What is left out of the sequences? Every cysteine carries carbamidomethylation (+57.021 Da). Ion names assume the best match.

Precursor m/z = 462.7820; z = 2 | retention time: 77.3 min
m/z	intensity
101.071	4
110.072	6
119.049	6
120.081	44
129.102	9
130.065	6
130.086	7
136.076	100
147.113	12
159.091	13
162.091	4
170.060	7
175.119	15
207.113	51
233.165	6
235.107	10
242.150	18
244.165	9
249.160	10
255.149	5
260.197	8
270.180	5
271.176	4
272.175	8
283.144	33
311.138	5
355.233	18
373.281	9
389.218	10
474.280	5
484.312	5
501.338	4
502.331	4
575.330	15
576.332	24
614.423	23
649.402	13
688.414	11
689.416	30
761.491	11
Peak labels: y1+ +K (147.113); y2+ +L (260.197); y3+ +L (373.281); y4+ +Q (501.338); y5+ +L (614.423); y6+ +F (761.491); b2+ +YF (311.138); y1-H2O+ (129.102); y1-NH3+ (130.086); y4-NH3+ (484.312); a2+ (283.144); internal LQ (242.150); internal LQL (355.233); internal FLQ (389.218); immonium Q (101.071); immonium F (120.081); immonium Y (136.076)
Likeliest peptide: YFLQLLK
Match probability: 0.99
Lower-ranked matches: none in contention
Precursor mass error: +1.5 ppm
Matched intensity: 55%
Protein match: Type-1 angiotensin II receptor (AGTR1, P30556)
Species: Homo sapiens
Measured neutral mass: 923.549 Da

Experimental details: The biological source of the sample is Homo sapiens. The sample was digested using trypsin. Which instrument and fragmentation? Q Exactive Plus and HCD.